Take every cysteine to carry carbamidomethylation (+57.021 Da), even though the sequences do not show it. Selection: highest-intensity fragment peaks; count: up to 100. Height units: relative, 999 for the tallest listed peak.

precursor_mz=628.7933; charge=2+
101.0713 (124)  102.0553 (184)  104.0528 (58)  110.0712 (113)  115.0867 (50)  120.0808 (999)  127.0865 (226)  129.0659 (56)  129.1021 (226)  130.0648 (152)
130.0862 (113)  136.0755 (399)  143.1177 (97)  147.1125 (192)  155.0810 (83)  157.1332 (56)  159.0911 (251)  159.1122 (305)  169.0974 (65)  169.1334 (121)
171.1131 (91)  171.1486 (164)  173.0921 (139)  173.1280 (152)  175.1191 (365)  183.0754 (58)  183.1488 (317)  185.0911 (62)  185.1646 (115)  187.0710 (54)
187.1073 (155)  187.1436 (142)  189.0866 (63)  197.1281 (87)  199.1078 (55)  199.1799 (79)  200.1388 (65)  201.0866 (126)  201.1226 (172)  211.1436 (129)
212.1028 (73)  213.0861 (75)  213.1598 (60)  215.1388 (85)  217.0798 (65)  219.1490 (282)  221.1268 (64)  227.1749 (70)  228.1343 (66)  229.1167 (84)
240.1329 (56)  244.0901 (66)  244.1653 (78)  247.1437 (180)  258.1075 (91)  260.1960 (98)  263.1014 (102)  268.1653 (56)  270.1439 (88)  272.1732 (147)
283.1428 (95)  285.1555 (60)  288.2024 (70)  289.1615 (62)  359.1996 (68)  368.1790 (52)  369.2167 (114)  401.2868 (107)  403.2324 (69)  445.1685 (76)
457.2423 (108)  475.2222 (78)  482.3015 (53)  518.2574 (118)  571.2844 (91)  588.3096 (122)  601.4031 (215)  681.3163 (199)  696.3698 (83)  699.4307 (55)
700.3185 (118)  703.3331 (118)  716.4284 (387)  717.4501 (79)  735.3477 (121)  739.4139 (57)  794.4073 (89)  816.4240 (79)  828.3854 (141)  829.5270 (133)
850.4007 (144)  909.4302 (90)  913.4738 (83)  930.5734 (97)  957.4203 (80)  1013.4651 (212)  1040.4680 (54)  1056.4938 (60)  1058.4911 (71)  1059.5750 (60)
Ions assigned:
ion	m/z
a1	102.0553
immonium F	120.0808
immonium Y	136.0755
a2	173.0921
y1	175.1191
b2-H2O	183.0754
b2	201.0866
y3	403.2324
b4-H2O	445.1685
y4	518.2574
y5	681.3163
y6	794.4073
y7	909.4302
y8	1056.4938
First choice: EAFDLYDLDR
Probability: 0.99
PTMs: none
Calculated monoisotopic mass: 1255.5721 Da
Share of listed intensity explained: 24%
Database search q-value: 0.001
Observed mass: 1255.572 Da
Order not fixed by the main ion series: E1-A2, L8-D9
Another precursor seems to contribute: TTRPDEQETLDSLLIR [z=3] - y2 288.2024, y3 401.2868, b5 571.2844, y5 601.4031, y6 716.4284, b7 828.3854

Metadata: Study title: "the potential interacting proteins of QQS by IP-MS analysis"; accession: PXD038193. The sample originates from Arabidopsis thaliana. Recorded for this sample: material: anthers; time: flower stage 12-15; genotype: wild type; extract: anti-FLAG immunoprecipitation. Cleaved with trypsin. Recorded with HCD fragmentation (instrument: LTQ).